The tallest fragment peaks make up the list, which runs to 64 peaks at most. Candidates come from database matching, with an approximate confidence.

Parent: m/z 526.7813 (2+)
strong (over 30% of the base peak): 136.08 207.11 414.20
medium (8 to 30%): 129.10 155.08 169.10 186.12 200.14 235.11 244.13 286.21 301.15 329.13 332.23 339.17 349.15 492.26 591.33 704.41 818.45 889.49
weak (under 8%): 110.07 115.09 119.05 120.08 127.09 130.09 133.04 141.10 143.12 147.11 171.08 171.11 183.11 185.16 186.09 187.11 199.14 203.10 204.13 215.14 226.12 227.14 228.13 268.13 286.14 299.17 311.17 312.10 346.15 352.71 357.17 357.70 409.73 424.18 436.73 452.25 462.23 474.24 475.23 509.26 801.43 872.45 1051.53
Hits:
* YANLVC(+57.02)K(+57.02)K (medium, 75%)
Precursor neutral mass: 1051.548 Da
Labelled peaks: 136.08 -> Y immonium, 207.11 -> a2, 492.26 -> y3, 591.33 -> y4, 235.11 -> b2, 349.15 -> b3, 889.49 -> y7, 818.45 -> y6, 704.41 -> y5, 200.14 -> int(NL-28), 332.23 -> y2, 129.10 -> y1-18, 346.15 -> int(C(+57.02)K(+57.02)), 186.09 -> int(AN), 299.17 -> int(ANL), 147.11 -> y1, 228.13 -> int(NL), 130.09 -> y1-17, 801.43 -> y6-17, 352.71 -> y5(2+), 475.23 -> y3-17, 474.24 -> y3-18, 409.73 -> y6(2+), 436.73 -> y7-17(2+), 133.04 -> C(cam) immonium, 462.23 -> b4, 872.45 -> y7-17

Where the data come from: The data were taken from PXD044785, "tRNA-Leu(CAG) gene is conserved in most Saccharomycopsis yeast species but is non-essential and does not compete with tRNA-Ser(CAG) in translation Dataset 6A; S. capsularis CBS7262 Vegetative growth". Sample origin: Saccharomycopsis capsularis. Experimental condition: strain: CBS7262; material: cells; time: vegetative growth, 3 days; medium: YPD agar. Enzymatic digestion was performed using trypsin. The instrument used was Q Exactive. Peaks come from MaxQuant's processed lists, in which most multiply charged fragments are given as 1+.